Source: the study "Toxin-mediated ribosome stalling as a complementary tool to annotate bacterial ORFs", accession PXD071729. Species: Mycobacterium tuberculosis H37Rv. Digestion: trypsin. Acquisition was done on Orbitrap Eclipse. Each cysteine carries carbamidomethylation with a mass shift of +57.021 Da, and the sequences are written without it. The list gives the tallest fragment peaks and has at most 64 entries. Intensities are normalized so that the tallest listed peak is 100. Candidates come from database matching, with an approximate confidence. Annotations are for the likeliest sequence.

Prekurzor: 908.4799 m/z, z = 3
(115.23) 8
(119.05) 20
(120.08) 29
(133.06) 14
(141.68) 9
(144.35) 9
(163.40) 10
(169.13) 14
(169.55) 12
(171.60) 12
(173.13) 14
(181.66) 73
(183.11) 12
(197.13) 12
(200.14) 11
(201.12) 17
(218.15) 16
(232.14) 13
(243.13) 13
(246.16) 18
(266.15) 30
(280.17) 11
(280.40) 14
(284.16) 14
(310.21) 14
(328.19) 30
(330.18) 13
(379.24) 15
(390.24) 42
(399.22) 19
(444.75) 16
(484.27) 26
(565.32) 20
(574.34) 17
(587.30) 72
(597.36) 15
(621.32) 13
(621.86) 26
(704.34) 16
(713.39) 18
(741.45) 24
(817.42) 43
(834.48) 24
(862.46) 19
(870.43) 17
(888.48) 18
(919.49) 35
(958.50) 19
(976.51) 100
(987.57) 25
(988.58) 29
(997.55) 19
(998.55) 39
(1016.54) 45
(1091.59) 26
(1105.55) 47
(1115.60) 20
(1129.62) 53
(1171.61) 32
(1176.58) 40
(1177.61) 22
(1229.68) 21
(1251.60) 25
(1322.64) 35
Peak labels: y(2) (218.15); y(4) (390.24); y(9) (862.46); y(10) (919.49); y(11) (976.51); y(12) (1105.55); y(13) (1176.58); b(4) (484.27); b(5) (597.36); b(8) (888.48); b(9) (1016.54); b(10) (1129.62); y(2)-H2O (200.14); y(2)-NH3 (201.12); y(11)-H2O (958.50); imm(F) (120.08)
Rank 1: QLLELYGAQIIFSAAEGGSNTAVATAK, probability 90%
Mods: none | Chemical formula: C121H195N31O40 | Bonds covered: 12 of 26 | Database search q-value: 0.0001 | Protein: O-phosphoserine sulfhydrylase (cysM, P9WP53) | Organism: Mycobacterium tuberculosis | Order not shown by the fragments: Q1-E4, Y6-A8, I11-A14, S19-V23, A24-T25, A26-K27
Probably co-isolated: DVLAAGDFWGGAGSVACQEFITQLGR, charge 3, m/z 909.11; its peaks: y(2) (232.14); b(3) (328.19); b(4) (399.22); y(7) (834.48); y(9) (1091.59)